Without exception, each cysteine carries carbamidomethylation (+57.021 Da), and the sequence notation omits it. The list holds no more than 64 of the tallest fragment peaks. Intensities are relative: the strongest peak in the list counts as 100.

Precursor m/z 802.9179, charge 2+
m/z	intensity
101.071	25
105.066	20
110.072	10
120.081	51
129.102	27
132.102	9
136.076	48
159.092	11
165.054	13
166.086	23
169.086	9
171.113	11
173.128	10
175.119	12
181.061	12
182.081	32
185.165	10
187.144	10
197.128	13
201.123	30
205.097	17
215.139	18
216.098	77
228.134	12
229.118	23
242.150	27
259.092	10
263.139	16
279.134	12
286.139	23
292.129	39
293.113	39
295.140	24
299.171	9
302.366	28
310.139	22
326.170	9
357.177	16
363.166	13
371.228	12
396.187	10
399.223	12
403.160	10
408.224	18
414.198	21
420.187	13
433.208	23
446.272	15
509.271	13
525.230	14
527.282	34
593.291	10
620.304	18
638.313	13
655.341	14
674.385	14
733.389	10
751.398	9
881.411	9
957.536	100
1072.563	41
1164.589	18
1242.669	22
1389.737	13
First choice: SQFGIDPSVLDSLAR
ID confidence: 99%
Lower-ranked matches: -
Modified residues: none; Chemical formula: C70H113N19O24; Calculated monoisotopic mass: 1603.8206 Da; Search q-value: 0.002; Taxon: Legionella pneumophila; Neutral mass: 1603.821 Da
Fragment assignments: 175.12 (y1); 446.27 (y4); 674.39 (y6); 957.54 (y9); 1072.56 (y10); 1242.67 (y12); 1389.74 (y13); 216.10 (b2); 363.17 (b3); 420.19 (b4); 403.16 (b4-17); 286.14 (internal GID); 326.17 (internal IDP); 433.21 (internal FGID); 101.07 (imm. Q); 120.08 (imm. F)

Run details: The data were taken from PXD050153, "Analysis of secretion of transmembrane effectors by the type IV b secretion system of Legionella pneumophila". Species of origin: Legionella pneumophila. Digestion protease: trypsin. The mass spectrometer used was Q Exactive, with HCD as the fragmentation method.